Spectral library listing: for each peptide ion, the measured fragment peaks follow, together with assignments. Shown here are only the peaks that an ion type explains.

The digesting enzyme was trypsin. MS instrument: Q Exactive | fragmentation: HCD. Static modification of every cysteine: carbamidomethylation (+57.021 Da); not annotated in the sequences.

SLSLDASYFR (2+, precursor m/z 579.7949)
86.097(62) (immonium L/I)
88.040(1) (immonium D)
120.081(18) (immonium F)
136.076(15) (immonium Y)
158.092(2) (y1-NH3)
159.076(2) (AS internal)
173.128(100) (a2)
175.119(12) (y1)
183.113(3) (b2-H2O)
187.071(2) (DA internal)
201.123(33) (b2)
229.118(4) (LD internal)
270.144(10) (b3-H2O)
274.103(1) (DAS internal)
288.155(6) (b3)
298.139(1) (SLD-H2O internal)
305.161(3) (y2-NH3)
311.139(1) (YF internal)
316.150(3) (SLD internal)
322.188(3) (y2)
485.250(3) (y3)
572.283(6) (y4)
643.319(15) (y5)
758.346(17) (y6)
871.429(5) (y7)
940.446(1) (y8-H2O)
958.462(19) (y8)
Chance of being right: 99%